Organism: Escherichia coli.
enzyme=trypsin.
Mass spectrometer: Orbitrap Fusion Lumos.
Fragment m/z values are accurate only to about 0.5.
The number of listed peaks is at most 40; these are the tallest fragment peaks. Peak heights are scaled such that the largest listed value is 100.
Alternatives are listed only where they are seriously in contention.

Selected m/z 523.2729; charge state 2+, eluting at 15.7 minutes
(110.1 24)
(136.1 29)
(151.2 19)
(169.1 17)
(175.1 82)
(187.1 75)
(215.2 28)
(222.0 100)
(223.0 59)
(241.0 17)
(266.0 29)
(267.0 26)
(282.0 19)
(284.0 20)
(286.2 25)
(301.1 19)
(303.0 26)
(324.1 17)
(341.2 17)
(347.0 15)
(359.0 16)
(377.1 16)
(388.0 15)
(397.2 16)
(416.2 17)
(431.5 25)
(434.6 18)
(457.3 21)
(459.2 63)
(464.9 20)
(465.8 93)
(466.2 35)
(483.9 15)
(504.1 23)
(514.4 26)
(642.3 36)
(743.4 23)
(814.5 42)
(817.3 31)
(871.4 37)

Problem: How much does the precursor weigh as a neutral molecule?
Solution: Taking the proton mass 1.00728 off the m/z and then multiplying by 2 gives 1044.531 Da.

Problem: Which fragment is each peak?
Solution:
ion	m/z
y1	175.1
y2	303.0
y3	459.2
y6	817.3
b6	743.4
b7	871.4
y2-NH3	286.2
precursor-H2O++	514.4

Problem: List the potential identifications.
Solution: EVEQTRQR - high, 90%

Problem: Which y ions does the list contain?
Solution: y1, y2, y3 and y6.

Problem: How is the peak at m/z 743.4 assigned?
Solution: At m/z 743.4 the ion is b6, which denotes the first 6 residues (EVEQTR), charge 1+.

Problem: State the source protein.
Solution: Phage tail tape measure protein (AU473_22470, A0AAN1E4U2), residues 88 to 95; the same sequence is also encoded elsewhere (other genes: 1).